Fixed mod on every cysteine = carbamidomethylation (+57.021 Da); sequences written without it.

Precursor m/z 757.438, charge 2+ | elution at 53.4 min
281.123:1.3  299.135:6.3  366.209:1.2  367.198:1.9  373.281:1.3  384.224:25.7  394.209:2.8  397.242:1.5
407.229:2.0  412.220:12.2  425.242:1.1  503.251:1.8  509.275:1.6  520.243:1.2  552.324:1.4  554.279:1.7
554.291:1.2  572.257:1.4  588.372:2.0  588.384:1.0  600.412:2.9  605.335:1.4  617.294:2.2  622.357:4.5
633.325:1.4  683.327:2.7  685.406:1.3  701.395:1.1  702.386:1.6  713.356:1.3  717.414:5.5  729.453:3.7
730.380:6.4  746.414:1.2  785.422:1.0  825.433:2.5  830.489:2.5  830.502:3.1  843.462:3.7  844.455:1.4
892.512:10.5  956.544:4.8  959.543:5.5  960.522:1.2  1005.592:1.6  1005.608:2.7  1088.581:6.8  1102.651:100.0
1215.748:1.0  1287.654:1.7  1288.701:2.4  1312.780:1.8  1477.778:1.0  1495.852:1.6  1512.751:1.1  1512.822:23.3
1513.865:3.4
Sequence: SGGPIPIYENLLIK (confidence 99%)
Modifications: none; Chemical formula: C71H116N16O20; Bonds covered: 9 of 13; Order taken from the database: S1-G2, N10-L11, L12-K14
Matched peaks:
1102.651 y9
384.224 a5
412.220 b5
892.512 y7
730.380 PIYENL internal
299.135 b4
622.357 b7
729.453 y6
1513.865 parent
600.412 y5
394.209 b5-H2O
617.294 PIYEN internal
503.251 PIYE internal
1312.780 y11
1005.592 y8
509.275 b6
373.281 y3
685.406 y12++
281.123 b4-H2O
520.243 IYEN internal
785.422 b8
1215.748 y10

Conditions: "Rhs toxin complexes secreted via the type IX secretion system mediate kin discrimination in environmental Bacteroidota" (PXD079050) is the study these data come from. Biological source: Chryseobacterium nematophagum. Experimental condition: material: culture supernatant (secreted proteins); time: overnight culture; extract: TCA precipitation. The enzyme used for digestion was trypsin. The instrument in this experiment was timsTOF HT.